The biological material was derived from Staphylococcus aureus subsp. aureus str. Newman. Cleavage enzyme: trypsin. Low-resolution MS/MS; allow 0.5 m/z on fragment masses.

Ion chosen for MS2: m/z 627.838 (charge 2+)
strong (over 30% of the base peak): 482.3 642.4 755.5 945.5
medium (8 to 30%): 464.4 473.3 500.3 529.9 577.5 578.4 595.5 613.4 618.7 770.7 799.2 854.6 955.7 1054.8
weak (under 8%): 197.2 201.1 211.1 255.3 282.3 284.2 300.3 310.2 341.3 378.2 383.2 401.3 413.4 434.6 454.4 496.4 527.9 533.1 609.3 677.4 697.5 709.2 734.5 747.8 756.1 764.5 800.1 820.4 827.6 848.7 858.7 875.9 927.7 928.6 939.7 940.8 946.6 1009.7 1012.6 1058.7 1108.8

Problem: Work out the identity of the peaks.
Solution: y7 642.4, y8 755.5, b5-H2O 482.3, b6 613.4, b6-H2O 595.5, precursor-H2O++ 618.7, b5 500.3, y10 955.7, y12++ 578.4, y11-NH3 1009.7, b3 300.3, b4 413.4, a2 201.1, y4-NH3 454.4

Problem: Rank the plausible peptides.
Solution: VEAISLGGGGTQR(+10)
Confidence in the match: very strong
Not ruled out: none found